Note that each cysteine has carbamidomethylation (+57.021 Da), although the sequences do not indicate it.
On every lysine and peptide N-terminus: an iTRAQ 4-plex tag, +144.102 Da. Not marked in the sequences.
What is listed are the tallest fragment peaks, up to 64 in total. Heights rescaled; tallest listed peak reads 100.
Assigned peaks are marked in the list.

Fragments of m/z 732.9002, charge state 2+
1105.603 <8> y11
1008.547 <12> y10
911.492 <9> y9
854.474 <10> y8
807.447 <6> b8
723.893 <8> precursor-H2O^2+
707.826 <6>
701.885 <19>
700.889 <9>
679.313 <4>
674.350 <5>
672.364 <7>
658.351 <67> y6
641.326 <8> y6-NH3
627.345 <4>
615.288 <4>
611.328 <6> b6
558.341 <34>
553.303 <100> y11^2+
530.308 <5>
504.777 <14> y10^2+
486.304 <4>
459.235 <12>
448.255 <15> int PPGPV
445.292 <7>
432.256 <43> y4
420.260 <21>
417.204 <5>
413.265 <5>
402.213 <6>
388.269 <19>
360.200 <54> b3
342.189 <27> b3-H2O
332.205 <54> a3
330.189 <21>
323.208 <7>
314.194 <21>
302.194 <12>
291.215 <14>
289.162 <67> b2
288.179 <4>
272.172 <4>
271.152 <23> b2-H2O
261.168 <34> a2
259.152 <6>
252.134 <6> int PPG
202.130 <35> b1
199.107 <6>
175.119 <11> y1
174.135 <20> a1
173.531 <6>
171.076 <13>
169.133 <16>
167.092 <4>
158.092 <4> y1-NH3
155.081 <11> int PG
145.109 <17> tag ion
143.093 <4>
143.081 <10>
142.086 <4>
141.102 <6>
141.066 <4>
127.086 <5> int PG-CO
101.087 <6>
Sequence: GSAPPGPVPEGSIR
How sure: 99%
Elemental formula: C61[13C]3H105N18[15N]O20
Calculated mass: 1463.7854 Da
Cleavages seen: 9 of 13
Protein's organism: Homo sapiens
Observed mass: 1463.786 Da
Residues whose order the peaks leave open: P7-V8, P9-E10, G11-I13

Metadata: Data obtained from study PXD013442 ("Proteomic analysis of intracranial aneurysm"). The biological source of the sample is Homo sapiens. The sample: material: brain vessel tissue; groups in itraq mix: control and three intracranial aneurysm subgroups (pooled). For digestion, trypsin was used. Fragment spectra were generated by HCD and measured on LTQ Orbitrap.